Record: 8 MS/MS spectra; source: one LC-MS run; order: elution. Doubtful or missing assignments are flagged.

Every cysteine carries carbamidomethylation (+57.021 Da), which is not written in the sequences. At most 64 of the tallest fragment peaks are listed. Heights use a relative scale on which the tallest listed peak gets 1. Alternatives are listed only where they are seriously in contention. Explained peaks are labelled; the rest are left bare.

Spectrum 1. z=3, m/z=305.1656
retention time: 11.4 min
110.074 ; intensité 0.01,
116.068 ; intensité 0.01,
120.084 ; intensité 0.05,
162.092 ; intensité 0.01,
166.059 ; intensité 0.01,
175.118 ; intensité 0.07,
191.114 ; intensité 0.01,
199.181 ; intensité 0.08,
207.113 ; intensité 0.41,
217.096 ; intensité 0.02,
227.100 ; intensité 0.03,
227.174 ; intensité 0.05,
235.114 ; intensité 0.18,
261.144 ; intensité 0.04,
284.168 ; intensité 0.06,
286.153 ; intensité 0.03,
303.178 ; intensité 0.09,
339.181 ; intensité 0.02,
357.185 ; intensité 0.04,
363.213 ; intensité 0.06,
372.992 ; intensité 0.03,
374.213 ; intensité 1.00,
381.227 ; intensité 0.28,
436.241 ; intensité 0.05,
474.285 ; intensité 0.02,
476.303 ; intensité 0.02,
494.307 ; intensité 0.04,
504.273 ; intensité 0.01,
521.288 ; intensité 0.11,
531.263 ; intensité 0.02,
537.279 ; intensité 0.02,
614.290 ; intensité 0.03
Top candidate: no peptide assigned
Observed mass: 912.475 Da

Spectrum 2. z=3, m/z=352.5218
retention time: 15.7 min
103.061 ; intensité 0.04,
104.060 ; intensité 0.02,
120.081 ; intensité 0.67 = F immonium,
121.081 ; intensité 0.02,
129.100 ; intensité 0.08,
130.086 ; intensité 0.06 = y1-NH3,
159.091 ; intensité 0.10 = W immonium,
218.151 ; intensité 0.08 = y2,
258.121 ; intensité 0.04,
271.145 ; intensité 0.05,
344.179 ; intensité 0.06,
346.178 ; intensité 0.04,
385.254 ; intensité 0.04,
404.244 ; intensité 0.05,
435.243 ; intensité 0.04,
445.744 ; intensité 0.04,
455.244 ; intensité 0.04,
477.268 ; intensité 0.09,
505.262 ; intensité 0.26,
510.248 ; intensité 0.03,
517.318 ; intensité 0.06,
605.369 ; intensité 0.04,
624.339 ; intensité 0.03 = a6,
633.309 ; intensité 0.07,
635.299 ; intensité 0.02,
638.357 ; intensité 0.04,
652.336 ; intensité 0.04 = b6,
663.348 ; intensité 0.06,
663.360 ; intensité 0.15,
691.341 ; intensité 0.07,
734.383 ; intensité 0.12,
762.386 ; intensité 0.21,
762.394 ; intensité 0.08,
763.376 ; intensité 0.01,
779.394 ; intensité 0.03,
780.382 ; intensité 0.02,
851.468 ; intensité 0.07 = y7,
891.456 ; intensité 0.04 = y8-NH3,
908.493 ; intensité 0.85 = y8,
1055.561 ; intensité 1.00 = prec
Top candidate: FGGRPHWAK [0.80]
Observed mass: 1054.544 Da

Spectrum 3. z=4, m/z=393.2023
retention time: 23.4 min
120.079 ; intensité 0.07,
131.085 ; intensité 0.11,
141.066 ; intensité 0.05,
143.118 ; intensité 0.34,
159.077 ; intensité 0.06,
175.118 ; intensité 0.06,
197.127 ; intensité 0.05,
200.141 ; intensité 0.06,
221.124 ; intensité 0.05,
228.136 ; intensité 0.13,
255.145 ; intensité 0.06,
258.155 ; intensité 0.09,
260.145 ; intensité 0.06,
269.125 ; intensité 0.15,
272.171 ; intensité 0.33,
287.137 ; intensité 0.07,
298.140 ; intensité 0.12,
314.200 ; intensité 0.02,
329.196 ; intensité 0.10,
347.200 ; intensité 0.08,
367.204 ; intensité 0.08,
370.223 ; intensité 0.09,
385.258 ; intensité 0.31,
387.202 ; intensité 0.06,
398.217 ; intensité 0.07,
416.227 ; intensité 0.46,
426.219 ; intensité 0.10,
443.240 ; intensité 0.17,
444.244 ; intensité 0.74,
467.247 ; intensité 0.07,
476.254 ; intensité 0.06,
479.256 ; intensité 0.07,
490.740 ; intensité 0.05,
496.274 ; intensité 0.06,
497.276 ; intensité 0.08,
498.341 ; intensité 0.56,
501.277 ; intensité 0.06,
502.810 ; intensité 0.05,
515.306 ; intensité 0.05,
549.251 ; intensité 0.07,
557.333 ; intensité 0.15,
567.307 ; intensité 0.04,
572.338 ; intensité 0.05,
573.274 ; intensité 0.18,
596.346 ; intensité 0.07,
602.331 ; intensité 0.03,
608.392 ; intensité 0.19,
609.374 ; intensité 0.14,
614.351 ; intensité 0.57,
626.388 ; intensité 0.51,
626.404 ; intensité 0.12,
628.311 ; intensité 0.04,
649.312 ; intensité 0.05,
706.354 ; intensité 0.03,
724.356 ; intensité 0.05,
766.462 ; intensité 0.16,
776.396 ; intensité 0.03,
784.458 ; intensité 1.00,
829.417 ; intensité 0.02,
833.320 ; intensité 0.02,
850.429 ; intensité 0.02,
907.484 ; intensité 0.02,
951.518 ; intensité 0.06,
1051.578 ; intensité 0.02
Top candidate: none found
Observed mass: 1568.780 Da

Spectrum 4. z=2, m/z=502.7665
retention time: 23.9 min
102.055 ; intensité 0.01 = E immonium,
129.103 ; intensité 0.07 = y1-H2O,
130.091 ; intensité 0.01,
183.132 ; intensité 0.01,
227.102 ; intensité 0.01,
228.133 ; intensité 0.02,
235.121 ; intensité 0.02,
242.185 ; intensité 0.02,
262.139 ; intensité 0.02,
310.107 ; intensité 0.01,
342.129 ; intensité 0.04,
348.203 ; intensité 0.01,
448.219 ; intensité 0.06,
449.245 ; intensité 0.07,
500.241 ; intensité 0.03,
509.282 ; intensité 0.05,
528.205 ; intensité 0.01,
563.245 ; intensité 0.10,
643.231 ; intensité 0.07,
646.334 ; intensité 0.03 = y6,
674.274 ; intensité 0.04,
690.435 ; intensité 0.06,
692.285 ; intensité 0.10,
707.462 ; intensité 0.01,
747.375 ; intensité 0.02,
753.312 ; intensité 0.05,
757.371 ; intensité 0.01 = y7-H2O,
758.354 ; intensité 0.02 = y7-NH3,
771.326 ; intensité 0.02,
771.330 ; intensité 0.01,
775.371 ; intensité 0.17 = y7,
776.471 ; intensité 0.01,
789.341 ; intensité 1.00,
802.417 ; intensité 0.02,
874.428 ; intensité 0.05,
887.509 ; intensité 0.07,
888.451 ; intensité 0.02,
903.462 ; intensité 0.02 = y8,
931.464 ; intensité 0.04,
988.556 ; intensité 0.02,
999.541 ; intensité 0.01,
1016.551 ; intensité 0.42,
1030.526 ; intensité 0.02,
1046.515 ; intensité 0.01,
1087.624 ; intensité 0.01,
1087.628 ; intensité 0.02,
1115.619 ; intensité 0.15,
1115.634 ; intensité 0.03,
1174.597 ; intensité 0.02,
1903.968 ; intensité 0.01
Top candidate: TKEEVEAAK [0.70]
Observed mass: 1003.518 Da

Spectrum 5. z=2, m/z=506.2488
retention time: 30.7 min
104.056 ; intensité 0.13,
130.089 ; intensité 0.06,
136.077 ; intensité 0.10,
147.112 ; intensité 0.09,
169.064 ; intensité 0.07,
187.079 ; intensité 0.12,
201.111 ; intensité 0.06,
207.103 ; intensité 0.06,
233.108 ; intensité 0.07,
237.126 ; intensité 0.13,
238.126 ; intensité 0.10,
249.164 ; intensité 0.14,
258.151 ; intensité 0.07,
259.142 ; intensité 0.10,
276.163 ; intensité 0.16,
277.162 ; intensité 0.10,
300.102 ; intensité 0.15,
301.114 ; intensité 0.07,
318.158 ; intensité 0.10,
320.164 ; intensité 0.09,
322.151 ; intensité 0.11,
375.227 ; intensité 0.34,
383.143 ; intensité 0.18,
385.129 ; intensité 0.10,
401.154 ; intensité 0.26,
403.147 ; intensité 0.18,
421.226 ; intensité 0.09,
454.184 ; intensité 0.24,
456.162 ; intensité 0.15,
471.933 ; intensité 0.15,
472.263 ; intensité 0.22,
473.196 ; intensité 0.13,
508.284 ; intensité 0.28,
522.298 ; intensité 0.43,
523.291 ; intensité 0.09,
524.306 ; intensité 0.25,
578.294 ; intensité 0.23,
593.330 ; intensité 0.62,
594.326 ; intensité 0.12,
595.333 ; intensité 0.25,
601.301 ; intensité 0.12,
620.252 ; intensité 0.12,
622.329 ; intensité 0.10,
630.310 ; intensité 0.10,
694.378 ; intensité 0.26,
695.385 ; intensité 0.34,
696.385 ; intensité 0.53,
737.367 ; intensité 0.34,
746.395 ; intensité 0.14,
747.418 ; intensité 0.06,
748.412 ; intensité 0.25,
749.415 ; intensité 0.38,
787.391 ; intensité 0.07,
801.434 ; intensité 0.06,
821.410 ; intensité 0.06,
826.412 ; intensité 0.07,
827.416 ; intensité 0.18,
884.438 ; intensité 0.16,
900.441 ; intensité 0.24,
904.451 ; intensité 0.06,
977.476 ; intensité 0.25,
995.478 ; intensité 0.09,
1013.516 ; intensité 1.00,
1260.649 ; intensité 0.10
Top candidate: no peptide assigned
Observed mass: 1010.483 Da

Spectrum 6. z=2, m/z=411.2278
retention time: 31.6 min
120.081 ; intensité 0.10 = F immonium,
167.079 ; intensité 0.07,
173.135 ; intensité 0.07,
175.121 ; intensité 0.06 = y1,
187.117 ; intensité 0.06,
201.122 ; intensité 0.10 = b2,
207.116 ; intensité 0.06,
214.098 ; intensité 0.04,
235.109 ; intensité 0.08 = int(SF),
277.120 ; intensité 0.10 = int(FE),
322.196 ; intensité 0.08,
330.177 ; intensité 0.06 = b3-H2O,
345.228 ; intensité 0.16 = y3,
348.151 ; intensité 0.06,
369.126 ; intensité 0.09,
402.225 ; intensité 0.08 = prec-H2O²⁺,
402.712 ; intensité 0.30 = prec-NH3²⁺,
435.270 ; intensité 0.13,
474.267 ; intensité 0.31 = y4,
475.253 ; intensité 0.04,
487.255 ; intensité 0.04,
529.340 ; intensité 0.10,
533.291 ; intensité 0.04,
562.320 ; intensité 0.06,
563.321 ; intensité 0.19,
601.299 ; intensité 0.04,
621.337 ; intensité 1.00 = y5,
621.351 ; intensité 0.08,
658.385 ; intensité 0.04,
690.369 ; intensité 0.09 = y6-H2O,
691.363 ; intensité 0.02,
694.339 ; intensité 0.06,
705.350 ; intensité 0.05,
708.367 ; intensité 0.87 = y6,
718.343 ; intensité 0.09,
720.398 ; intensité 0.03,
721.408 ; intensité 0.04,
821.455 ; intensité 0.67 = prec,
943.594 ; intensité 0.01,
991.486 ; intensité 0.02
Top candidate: LSFEAVR [0.90]
Modified residues: none
Monoisotopic mass: 820.4443 Da
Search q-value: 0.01
Observed mass: 820.441 Da

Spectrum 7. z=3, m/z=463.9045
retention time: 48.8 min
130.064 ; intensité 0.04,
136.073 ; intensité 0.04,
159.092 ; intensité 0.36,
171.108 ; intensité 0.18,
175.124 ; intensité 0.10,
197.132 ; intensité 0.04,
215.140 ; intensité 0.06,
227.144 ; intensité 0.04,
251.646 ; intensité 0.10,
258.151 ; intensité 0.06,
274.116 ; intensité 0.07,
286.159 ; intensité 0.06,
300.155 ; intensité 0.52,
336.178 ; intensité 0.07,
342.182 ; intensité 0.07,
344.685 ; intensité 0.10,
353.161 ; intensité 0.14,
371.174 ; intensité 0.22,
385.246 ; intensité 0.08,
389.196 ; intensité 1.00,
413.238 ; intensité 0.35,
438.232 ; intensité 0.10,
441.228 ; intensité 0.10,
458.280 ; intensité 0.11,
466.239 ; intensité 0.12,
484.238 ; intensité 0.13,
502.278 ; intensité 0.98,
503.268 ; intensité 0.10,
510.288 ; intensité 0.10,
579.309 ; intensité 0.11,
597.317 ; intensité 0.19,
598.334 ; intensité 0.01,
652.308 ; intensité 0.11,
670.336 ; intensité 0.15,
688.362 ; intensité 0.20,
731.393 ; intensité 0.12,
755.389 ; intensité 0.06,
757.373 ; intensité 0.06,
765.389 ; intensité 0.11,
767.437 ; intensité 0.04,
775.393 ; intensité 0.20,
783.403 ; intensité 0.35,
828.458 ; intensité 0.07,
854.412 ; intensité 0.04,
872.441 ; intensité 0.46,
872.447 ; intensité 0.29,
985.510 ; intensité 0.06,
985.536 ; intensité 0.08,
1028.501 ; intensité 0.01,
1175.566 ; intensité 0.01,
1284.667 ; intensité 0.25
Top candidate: unknown
Observed mass: 1388.692 Da

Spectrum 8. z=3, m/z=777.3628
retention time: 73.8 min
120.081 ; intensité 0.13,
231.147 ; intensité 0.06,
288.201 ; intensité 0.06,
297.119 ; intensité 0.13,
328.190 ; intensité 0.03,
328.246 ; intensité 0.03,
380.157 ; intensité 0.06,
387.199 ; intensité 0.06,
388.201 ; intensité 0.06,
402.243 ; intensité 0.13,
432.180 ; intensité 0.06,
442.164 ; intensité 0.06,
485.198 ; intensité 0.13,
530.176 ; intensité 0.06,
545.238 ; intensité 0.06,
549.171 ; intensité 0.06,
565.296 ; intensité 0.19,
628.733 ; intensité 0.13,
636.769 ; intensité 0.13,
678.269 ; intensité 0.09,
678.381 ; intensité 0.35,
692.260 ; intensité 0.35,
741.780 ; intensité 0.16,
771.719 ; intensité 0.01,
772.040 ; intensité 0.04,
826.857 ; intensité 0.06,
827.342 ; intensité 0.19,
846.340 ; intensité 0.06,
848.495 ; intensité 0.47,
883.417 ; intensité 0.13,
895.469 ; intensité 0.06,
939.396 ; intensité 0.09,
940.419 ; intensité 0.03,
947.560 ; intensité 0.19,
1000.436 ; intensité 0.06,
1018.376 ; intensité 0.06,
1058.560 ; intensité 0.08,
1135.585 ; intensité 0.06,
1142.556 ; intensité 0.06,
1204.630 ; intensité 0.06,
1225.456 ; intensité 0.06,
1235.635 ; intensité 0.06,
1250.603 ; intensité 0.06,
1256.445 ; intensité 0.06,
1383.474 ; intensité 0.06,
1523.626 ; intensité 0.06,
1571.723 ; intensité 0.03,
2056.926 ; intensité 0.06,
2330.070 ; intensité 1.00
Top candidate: no reliable match
Observed mass: 2329.067 Da

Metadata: Proteins were cut into peptides with trypsin.